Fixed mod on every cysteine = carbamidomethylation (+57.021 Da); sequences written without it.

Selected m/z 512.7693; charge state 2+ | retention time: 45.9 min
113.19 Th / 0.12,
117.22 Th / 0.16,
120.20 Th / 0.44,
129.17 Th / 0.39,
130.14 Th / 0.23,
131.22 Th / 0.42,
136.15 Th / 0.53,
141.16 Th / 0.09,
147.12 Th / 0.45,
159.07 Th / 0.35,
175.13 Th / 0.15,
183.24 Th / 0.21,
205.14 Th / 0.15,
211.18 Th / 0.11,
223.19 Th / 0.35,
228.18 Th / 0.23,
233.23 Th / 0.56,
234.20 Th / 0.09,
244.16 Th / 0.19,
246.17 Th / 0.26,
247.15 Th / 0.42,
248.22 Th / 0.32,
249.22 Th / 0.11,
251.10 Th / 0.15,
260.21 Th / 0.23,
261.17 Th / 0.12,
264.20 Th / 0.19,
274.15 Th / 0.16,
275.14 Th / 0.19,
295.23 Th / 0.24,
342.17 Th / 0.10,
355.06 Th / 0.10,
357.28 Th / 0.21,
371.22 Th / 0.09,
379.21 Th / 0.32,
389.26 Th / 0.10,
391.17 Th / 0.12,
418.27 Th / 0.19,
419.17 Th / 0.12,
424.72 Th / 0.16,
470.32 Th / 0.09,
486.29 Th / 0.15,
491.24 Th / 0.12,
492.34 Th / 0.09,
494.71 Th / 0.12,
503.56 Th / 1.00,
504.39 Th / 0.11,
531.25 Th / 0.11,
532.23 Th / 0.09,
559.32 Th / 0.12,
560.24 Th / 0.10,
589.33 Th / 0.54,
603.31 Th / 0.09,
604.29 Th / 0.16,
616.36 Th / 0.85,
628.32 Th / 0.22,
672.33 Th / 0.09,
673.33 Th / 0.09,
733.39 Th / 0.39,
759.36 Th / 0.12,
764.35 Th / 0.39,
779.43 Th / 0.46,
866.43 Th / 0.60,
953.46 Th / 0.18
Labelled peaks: 147.12 = y1; 260.21 = y2; 389.26 = y3; 616.36 = y5; 779.43 = y6; 866.43 = y7; 953.46 = y8; 159.07 = b2; 246.17 = b3; 129.17 = y1-H2O; 371.22 = y3-H2O; 486.29 = y4-NH3; 141.16 = b2-H2O; 228.18 = b3-H2O; 391.17 = b4-H2O; 131.22 = a2; 503.56 = precursor-H2O++; 136.15 = imm. Y
Potential peptides: {"ASSYLNELK": "99%"}
Modified residues: none
Theoretical neutral mass: 1023.5237 Da
Precursor mass error: +0.4 ppm
Share of listed intensity explained: 42%
Bonds covered: 7 of 8
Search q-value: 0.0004

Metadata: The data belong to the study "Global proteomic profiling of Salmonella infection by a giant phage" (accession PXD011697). The sample analysed here came from Salmonella phage SPN3US. Recorded for this sample: material: cells; medium: M9CA medium with glucose. The digest was prepared with trypsin. The mass spectrometer was Orbitrap Fusion Lumos. MS2 resolution: low (0.5 m/z tolerance).